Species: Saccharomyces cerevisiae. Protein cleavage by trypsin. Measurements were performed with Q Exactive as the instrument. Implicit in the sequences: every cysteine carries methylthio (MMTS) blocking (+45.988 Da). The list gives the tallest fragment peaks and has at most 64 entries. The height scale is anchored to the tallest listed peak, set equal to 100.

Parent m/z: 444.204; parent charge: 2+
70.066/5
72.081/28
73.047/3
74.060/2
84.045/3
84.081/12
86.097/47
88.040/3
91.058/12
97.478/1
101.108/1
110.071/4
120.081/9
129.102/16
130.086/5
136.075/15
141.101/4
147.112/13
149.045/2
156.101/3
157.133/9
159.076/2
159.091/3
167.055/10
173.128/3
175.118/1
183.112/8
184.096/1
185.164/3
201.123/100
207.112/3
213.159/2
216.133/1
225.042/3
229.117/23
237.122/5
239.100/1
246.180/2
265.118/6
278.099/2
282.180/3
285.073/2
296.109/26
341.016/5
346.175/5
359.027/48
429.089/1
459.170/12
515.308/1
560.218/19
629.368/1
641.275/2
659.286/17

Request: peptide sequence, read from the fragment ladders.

Precursor: m/z 444.204; charge: 2+; neutral mass: 886.393 Da.

y series read C-terminus first; origin at water plus a proton (19.018):
y1 147.112: +128.094 = K
y2 296.109: +148.997 = C(+45.99)
y3 459.170: +163.061 = Y
y4 560.218: +101.048 = T
y5 659.286: +99.068 = V
How far from the last y ion to MH+? 228.11 = possibly D + L/I, or E + V (order not shown)

Together the steps give (228.11 Da)VTYCK, with each open stretch written as its mass.

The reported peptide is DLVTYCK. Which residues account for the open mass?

The gap of 228.11 is DL, calculated 228.111.
The peptide's calculated mass is 886.393 Da.

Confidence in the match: 0.99
Peak assignments:
a2: 201.123
imm. L/I: 86.097
imm. V: 72.081
y2: 296.109
b2: 229.117
y4: 560.218
y5: 659.286
y1-H2O: 129.102
imm. Y: 136.075
y1: 147.112
y3: 459.170
imm. K-NH3: 84.081
internal TY: 265.118
internal TY-CO: 237.122
y1-NH3: 130.086
a1: 88.040
internal LV-CO: 185.164
y2-H2O: 278.099
y5-H2O: 641.275
internal LV: 213.159
imm. T: 74.060
imm. K: 101.108